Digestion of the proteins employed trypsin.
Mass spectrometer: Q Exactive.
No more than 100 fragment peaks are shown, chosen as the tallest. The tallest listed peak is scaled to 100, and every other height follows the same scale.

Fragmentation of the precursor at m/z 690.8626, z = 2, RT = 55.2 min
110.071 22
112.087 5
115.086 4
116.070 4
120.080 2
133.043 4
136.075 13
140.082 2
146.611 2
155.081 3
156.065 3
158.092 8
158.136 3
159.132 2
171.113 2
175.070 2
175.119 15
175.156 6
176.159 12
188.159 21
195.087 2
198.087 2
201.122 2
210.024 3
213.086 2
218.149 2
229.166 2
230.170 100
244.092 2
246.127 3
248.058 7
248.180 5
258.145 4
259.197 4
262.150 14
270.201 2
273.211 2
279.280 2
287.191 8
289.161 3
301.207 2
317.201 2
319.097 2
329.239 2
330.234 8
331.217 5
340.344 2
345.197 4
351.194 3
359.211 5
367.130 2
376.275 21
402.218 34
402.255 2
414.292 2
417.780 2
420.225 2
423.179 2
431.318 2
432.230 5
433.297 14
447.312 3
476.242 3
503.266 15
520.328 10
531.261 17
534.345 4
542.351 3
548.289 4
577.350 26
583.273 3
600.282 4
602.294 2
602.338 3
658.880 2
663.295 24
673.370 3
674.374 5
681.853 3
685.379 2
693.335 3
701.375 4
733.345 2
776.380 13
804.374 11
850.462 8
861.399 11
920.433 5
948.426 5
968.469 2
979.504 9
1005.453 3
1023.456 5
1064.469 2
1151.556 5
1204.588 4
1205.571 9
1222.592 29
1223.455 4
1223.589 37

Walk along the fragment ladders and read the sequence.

The precursor's neutral mass is 1379.711 Da, given m/z 690.8626 and charge 2+.

y series read C-terminus first; origin at water plus a proton (19.018):
y1 376.275: +357.257 = K(+229.16)
y2 433.297: +57.022 = G
y3 520.328: +87.031 = S
y4 577.350: +57.022 = G
y6 850.462: +273.112 = a gap (could be C(+57.02) + L/I, or S + W, in either order)
y7 979.504: +129.042 = E
Spacing between the final y ion and MH+: 401.21 = a gap (could be D + G, after taking off the terminal +229.16, in either order)

Stepping through the b ions from the N-terminus, beginning from a proton (1.007):
b1 287.191: +286.184 = G with the terminal +229.16
b2 402.218: +115.027 = D
b3 531.261: +129.043 = E
b5 804.374: +273.113 = a gap (could be C(+57.02) + L/I, or S + W, in either order)
b6 861.399: +57.025 = G
b7 948.426: +87.027 = S
b8 1005.453: +57.027 = G
From the end of the b ladder to the whole peptide (MH+, less water): 357.25 = K(+229.16)

That gives (tmt)-GDE{273.113}GSGK(tmt); these steps do not settle the rest.

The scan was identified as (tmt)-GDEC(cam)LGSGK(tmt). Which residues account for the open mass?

273.113 = C(cam)L (calculated 273.115)
The peptide's calculated mass is 1379.712 Da.

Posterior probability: 0.99
Assigned peaks: {"133.04": "imm. C(cam)", "230.17": "whole tag", "258.15": "int. LGS", "259.20": "a1", "287.19": "b1", "376.28": "y1", "402.22": "b2", "433.30": "y2", "503.27": "a3", "520.33": "y3", "531.26": "b3", "577.35": "y4", "681.85": "precursor-H2O²⁺", "776.38": "a5", "804.37": "b5", "850.46": "y6", "861.40": "b6", "920.43": "a7", "948.43": "b7", "979.50": "y7", "1005.45": "b8"}